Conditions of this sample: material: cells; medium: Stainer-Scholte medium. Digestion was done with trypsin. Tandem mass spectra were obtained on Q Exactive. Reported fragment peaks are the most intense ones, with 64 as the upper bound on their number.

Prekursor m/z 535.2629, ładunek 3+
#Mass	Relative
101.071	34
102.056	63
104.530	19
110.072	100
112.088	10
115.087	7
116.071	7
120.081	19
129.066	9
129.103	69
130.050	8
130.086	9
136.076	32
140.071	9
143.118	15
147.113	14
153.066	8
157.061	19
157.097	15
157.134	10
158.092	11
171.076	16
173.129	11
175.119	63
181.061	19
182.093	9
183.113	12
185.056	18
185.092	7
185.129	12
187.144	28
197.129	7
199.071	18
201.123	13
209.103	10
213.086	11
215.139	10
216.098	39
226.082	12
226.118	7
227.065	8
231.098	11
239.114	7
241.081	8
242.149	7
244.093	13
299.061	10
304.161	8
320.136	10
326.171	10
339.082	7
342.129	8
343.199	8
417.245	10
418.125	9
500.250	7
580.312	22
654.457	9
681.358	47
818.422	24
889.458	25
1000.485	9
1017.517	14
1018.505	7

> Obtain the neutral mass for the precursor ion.
Applying (m/z − 1.00728) × 3 yields 1602.767 Da.

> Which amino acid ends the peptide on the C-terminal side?
R = arginine.

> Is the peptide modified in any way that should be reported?
None.

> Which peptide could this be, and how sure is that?
NEETLQAHTYLER, confident

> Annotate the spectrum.
| m/z | ion |
|---|---|
| 101.071 | Q immonium |
| 102.056 | E immonium |
| 110.072 | H immonium |
| 112.088 | R-NH3 immonium |
| 136.076 | Y immonium |
| 158.092 | y1-NH3 |
| 175.119 | y1 |
| 187.144 | int TL-CO |
| 197.129 | int TL-H2O |
| 209.103 | int AH |
| 213.086 | int ET-H2O |
| 215.139 | int TL |
| 216.098 | a2 |
| 226.082 | b2-H2O |
| 227.065 | b2-NH3 |
| 231.098 | int ET |
| 239.114 | int HT |
| 242.149 | int LQ |
| 244.093 | b2 |
| 304.161 | y2 |
| 343.199 | int TLQ |
| 417.245 | y3 |
| 500.250 | y8-H2O(2+) |
| 580.312 | y4 |
| 681.358 | y5 |
| 818.422 | y6 |
| 889.458 | y7 |
| 1000.485 | y8-NH3 |
| 1017.517 | y8 |

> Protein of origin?
Uracil phosphoribosyltransferase (upp, Q7WMM5), residues 104 to 116.